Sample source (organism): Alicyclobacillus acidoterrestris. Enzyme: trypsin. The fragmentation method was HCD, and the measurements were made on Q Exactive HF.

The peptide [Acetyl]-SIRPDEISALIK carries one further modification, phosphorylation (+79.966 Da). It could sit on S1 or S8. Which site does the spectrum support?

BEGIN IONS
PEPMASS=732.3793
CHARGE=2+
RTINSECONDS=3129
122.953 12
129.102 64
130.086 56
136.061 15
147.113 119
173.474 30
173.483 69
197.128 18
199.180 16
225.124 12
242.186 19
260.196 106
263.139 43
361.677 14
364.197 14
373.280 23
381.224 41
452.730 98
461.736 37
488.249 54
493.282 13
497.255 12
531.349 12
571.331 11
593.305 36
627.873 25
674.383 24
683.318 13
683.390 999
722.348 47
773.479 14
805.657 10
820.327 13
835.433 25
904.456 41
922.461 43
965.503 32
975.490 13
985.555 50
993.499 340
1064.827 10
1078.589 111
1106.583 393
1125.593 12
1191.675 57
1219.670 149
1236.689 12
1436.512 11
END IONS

Answer: S1 ([Acetyl]-S[Phospho]IRPDEISALIK). Take y11++ at 627.873, y7 at 773.479 and y9 at 985.555: this evidence fits S1 and not S8.

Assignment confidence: 99%
Peaks accounted for:
- 129.102: y1-H2O
- 130.086: y1-NH3
- 147.113: y1
- 225.124: b2-H3PO4
- 242.186: y2-H2O
- 260.196: y2
- 361.677: b6-H3PO4++
- 373.280: y3
- 381.224: b3-H3PO4
- 461.736: b8-H3PO4++
- 493.282: y9++
- 497.255: b9-H3PO4++
- 531.349: y5
- 571.331: y10++
- 593.305: b5-H3PO4
- 627.873: y11++
- 683.390: p-H3PO4++
- 722.348: b6-H3PO4
- 773.479: y7
- 820.327: b6
- 835.433: b7-H3PO4
- 922.461: b8-H3PO4
- 985.555: y9
- 993.499: b9-H3PO4
- 1106.583: b10-H3PO4
- 1219.670: b11-H3PO4